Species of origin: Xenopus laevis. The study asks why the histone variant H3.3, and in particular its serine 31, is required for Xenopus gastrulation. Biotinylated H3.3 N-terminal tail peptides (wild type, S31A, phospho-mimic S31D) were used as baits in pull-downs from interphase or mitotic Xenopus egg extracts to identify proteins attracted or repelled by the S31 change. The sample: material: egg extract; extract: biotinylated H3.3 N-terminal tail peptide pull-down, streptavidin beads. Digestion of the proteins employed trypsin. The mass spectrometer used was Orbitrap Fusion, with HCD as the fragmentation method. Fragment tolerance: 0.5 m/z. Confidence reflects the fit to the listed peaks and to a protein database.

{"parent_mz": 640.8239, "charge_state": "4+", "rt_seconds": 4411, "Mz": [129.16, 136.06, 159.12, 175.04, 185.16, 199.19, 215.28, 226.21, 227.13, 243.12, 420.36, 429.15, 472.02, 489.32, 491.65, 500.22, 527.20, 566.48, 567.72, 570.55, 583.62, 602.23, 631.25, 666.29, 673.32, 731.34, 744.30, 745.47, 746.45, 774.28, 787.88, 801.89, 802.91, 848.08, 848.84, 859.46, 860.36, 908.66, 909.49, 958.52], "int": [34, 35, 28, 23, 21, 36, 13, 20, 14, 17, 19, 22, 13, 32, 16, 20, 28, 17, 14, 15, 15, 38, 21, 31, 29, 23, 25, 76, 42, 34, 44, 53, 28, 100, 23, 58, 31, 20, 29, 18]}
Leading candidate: NKPDDYQGGRTADAIVDAALNSLR, 0.90
Modified residues: none
Chemical formula: C107H174N34O39
Precursor error: -0.5 ppm
Bonds covered: 10 of 23
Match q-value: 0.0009
Observed mass: 2559.266 Da
Assignments:
b14++	745.47
y8+	859.46
b15++	801.89
y5+	602.23
imm Y	136.06
y4+	489.32
y8+ isotope	860.36
y6+	673.32
y7+	744.30
y1+	175.04
y9+	958.52
b2+	243.12
b10++	566.48